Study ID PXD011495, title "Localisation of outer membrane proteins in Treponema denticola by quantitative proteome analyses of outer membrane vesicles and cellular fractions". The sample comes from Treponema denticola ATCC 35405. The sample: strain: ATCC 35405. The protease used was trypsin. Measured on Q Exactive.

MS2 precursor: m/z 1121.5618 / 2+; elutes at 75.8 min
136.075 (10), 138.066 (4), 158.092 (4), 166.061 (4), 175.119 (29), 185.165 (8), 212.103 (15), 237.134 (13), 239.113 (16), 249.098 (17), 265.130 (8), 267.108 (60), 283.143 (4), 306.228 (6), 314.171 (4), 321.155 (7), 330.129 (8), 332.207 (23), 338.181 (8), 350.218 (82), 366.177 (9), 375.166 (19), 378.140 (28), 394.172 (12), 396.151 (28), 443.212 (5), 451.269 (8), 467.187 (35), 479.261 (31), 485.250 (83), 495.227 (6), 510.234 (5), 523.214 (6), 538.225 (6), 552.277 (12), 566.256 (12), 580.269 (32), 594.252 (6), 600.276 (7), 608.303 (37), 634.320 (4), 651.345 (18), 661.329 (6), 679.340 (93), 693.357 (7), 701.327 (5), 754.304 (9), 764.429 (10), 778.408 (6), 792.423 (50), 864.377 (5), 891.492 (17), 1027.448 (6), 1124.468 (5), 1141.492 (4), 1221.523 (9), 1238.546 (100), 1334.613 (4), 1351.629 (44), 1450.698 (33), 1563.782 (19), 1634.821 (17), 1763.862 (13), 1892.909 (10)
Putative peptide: LVHEEALVIPNYYTDFYR
Assignment confidence: 0.99
Modified residues: none; Monoisotopic mass: 2241.1106 Da; Matched intensity: 89%; Bond coverage: 14 of 17; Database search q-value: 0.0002; Protein: Oligopeptide/dipeptide ABC transporter, periplasmic peptide-binding protein, putative (TDE_0985, Q73P15); Location: 565-582; Protein's organism: Treponema denticola; Precursor neutral mass: 2241.109 Da; Order taken from the database: L1-H3
Explained peaks:
- 175.119: y1 +R
- 338.181: y2 +Y
- 485.250: y3 +F
- 600.276: y4 +D
- 701.327: y5 +T
- 1027.448: y7 +YY
- 1141.492: y8 +N
- 1238.546: y9 +P
- 1351.629: y10 +I
- 1450.698: y11 +V
- 1563.782: y12 +L
- 1634.821: y13 +A
- 1763.862: y14 +E
- 1892.909: y15 +E
- 350.218: b3 +LVH
- 479.261: b4 +E
- 608.303: b5 +E
- 679.340: b6 +A
- 792.423: b7 +L
- 891.492: b8 +V
- 158.092: y1-NH3
- 321.155: y2-NH3
- 1124.468: y8-NH3
- 1221.523: y9-NH3
- 1334.613: y10-NH3
- 332.207: b3-H2O
- 661.329: b6-H2O
- 185.165: a2
- 451.269: a4
- 651.345: a6
- 764.429: a7
- 212.103: PN internal
- 237.134: VH internal
- 239.113: HE-CO internal
- 249.098: HE-H2O internal
- 267.108: HE internal
- 314.171: EAL internal
- 330.129: EEA internal
- 366.177: VHE internal
- 375.166: PNY internal
- 378.140: HEE-H2O internal
- 396.151: HEE internal
- 443.212: EEAL internal
- 467.187: HEEA internal
- 538.225: PNYY internal
- 754.304: PNYYTD internal
- 136.075: imm. Y